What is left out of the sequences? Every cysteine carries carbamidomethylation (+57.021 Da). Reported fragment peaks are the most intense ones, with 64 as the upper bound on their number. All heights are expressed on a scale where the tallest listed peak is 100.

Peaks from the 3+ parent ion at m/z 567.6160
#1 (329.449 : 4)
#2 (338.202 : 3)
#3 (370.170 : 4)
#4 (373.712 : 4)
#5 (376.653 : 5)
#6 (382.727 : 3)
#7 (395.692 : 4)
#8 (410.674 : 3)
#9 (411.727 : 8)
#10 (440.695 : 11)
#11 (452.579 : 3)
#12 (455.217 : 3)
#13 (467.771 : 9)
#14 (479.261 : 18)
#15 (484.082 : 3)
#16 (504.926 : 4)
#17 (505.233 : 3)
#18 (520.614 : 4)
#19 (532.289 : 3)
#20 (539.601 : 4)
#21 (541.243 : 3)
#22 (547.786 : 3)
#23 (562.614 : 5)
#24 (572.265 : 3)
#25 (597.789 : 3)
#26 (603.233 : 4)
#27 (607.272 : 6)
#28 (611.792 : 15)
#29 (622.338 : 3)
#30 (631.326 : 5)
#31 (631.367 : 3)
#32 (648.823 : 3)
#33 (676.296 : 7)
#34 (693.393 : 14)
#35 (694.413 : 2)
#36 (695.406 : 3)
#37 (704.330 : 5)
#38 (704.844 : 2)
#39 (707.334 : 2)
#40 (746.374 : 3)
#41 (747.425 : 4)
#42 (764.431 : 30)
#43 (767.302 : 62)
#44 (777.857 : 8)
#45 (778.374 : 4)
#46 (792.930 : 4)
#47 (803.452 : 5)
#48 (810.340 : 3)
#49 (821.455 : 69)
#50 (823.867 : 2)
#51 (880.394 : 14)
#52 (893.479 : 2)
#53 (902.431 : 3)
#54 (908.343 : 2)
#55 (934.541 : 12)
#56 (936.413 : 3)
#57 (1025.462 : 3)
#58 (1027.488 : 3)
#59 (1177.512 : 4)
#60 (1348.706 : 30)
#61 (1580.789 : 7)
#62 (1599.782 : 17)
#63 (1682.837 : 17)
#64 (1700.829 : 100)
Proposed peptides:
  KDFESCLGAK(hib)QGFK | 90%
Modified residues: hydroxyisobutyrylation on K10 | Elemental formula: C75H117N19O24S | Theoretical neutral mass: 1699.8240 Da | Mass error: +1.3 ppm | Intensity explained: 62% | Backbone bonds with an ion: 8 of 13 | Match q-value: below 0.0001 | Protein match: Cytoplasmic aconitate hydratase (Aco1, P28271) | Organism: Mus musculus | Observed mass: 1699.826 Da | Order not fixed by the main ion series: K1-S5, Q11-G12
Peak assignments: 479.261 y(4); 693.393 y(5); 764.431 y(6); 821.455 y(7); 934.541 y(8); 467.771 y(8)(2+); 547.786 y(9)(2+); 607.272 b(5); 767.302 b(6); 880.394 b(7); 440.695 b(7)(2+); 611.792 b(10)(2+); 704.330 b(12)(2+); 777.857 b(13)(2+); 1700.829 prec

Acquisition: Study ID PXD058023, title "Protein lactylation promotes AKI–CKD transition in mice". The sample originates from Mus musculus. Experimental condition: material: kidney. The proteins were cleaved with trypsin. Tandem mass spectra were obtained on timsTOF Pro. Processing: isotope clusters collapsed and converted to charge 1; other peaks left as measured.